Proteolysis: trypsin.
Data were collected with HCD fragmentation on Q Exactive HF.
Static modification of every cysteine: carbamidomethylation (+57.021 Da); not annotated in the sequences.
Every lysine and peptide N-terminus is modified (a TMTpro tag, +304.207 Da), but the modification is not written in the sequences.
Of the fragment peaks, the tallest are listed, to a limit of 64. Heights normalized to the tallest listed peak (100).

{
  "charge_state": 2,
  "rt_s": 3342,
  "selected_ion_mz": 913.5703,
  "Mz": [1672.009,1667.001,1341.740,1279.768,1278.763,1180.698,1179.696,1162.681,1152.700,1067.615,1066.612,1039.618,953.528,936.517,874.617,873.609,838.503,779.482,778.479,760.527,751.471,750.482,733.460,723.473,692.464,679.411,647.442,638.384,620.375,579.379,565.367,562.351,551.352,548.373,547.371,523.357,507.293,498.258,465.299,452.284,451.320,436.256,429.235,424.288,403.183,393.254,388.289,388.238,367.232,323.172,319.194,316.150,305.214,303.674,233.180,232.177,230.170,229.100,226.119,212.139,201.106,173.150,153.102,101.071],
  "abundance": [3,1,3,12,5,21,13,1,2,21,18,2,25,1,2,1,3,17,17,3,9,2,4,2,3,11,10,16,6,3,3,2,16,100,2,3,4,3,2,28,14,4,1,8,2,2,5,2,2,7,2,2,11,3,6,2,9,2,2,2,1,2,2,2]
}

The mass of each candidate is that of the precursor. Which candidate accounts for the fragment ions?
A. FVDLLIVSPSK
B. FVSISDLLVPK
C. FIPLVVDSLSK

Pick B, FVSISDLLVPK.

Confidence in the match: firm, 99%
Ions assigned: whole tag at 305.214, internal ISD at 316.150, internal SISD at 403.183, a1 at 424.288, internal ISDL at 429.235, y1 at 451.320, b1 at 452.284, a2 at 523.357, y2 at 548.373, b2 at 551.352, b3-H2O at 620.375, b3 at 638.384, y3 at 647.442, y10-NH3²⁺ at 679.411, a4 at 723.473, b4-H2O at 733.460, b4 at 751.471, y4 at 760.527, b5 at 838.503, y5 at 873.609, b6 at 953.528, b7 at 1066.612, b7 13C at 1067.615, b8 at 1179.696, b9 at 1278.763